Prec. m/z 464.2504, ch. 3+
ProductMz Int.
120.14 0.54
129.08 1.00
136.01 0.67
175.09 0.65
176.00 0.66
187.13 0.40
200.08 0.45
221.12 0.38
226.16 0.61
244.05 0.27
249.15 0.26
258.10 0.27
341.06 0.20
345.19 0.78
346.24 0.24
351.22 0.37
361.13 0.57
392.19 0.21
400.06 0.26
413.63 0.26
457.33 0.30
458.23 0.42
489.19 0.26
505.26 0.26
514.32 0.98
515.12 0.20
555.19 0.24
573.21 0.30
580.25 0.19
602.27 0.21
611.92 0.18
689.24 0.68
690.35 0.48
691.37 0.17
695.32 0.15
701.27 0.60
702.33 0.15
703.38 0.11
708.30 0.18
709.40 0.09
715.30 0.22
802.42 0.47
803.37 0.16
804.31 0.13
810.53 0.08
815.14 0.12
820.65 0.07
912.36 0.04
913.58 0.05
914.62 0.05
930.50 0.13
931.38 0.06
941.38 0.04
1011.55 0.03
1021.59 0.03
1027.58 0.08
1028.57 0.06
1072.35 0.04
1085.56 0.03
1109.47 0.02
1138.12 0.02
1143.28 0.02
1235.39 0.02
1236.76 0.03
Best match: FTDPQISLKGER (confidence 99%)
Matched intensity: 40% | Bond coverage: 9 of 11 | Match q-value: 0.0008 | Protein match: Superoxide dismutase [Cu-Zn] A (sod1-a, P13926) | Residues the ladder does not order: F1-T2, G10-E11
Annotation:
ion	m/z
y1	175.09
y3	361.13
y4	489.19
y5	602.27
y6	689.24
y6++	345.19
y7	802.42
y8	930.50
y9	1027.58
y9++	514.32
b2	249.15
y9-H2O++	505.26
a2	221.12
prec-H2O+++	458.23
Imm-F	120.14
y7 M+1	803.37
y8 M+1	931.38
y9 M+1	1028.57

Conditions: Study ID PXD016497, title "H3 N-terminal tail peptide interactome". The origin of the sample is Xenopus laevis. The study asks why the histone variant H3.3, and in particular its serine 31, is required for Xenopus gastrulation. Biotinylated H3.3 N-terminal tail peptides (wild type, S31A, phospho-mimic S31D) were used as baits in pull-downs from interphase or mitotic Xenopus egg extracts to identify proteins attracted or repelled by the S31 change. Sample conditions: material: egg extract; extract: biotinylated H3.3 N-terminal tail peptide pull-down, streptavidin beads. Proteolysis was carried out with trypsin. How were the spectra acquired? On Orbitrap Fusion, using HCD. Fragment masses are of low resolution, good to about 0.5 m/z.